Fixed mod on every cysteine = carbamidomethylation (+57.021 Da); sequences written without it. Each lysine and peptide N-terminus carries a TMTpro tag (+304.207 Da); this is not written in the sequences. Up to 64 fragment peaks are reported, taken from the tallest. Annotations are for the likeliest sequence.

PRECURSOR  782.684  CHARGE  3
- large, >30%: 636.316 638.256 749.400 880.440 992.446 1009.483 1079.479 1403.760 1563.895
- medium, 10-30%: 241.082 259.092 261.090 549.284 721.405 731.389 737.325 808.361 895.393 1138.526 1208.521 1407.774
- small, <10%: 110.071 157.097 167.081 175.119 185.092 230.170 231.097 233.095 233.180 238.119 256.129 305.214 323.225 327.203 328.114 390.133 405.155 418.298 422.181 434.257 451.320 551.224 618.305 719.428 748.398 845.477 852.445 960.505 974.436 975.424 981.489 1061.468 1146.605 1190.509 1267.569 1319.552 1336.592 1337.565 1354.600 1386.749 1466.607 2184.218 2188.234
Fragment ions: 175.119 -> y1 | 422.181 -> y3 | 551.224 -> y4 | 638.256 -> y5 | 737.325 -> y6 | 808.361 -> y7 | 895.393 -> y8 | 992.446 -> y9 | 1079.479 -> y10 | 1208.521 -> y11 | 1337.565 -> y12 | 1466.607 -> y13 | 434.257 -> b1 | 549.284 -> b2 | 636.316 -> b3 | 749.400 -> b4 | 880.440 -> b5 | 1009.483 -> b6 | 1138.526 -> b7 | 1267.569 -> b8 | 1354.600 -> b9 | 405.155 -> y3-NH3 | 974.436 -> y9-H2O | 975.424 -> y9-NH3 | 1061.468 -> y10-H2O | 1190.509 -> y11-H2O | 1319.552 -> y12-H2O | 618.305 -> b3-H2O | 731.389 -> b4-H2O | 1336.592 -> b9-H2O | 721.405 -> a4 | 852.445 -> a5 | 981.489 -> a6 | 157.097 -> SP-CO internal | 167.081 -> SP-H2O internal | 185.092 -> SP internal | 231.097 -> EE-CO internal | 233.095 -> ME-CO internal | 238.119 -> PSA-H2O internal | 241.082 -> EE-H2O internal | 256.129 -> PSA internal | 259.092 -> EE internal | 261.090 -> ME internal | 390.133 -> MEE internal | 305.214 -> cleaved tag
Best hit: EDSIMEEESPSAVSECSR (99%)
PTMs: only the fixed ones; Formula: C87[13C]7H153N23[15N]2O40S2; Share of listed intensity explained: 78%; Cleavages seen: 16 of 17; Order taken from the database: C16-S17

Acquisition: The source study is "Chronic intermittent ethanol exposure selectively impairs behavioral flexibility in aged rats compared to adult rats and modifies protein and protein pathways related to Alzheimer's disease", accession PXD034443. The sample was taken from Rattus norvegicus. Recorded for this sample: material: hippocampus; time: aged (70 weeks old at start); tmt mix: ethanol gavage and water gavage rats; fraction: 20. Digestion protease: trypsin. Spectra were acquired on Q Exactive HF.